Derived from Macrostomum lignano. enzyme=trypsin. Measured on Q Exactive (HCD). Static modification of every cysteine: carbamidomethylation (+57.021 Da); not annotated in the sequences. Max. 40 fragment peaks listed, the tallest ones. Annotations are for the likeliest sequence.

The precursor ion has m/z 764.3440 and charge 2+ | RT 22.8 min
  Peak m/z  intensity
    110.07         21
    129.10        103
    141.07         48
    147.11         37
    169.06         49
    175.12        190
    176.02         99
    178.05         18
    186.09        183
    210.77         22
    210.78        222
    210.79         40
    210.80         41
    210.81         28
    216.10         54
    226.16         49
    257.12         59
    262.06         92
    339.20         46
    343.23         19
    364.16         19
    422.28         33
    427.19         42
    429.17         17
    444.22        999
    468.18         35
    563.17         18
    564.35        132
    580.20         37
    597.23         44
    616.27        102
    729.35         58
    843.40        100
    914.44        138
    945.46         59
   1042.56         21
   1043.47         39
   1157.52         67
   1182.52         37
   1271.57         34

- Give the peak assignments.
  169.06 [b(2)-NH3]; 175.12 [y(1)]; 186.09 [b(2)]; 257.12 [b(3)]; 427.19 [y(4)-NH3]; 429.17 [internal-ANNE]; 444.22 [y(4)]; 468.18 [b(5)-NH3]; 597.23 [b(6)-NH3]; 616.27 [y(6)]; 729.35 [y(7)]; 843.40 [y(8)]; 914.44 [y(9)]; 1043.47 [y(10)]; 1157.52 [y(11)]; 1271.57 [y(12)]

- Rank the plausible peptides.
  {"ANANNEANLGDPGDR": "99%"}

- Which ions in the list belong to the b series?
  b2 and b3.

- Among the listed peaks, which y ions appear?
  y1, y4, y6, y7, y8, y9, y10, y11 and y12.

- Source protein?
  Uncharacterized protein (BOX15_Mlig005866g2, A0A267GCL4), residues 561 to 575 (shared; other genes: 3).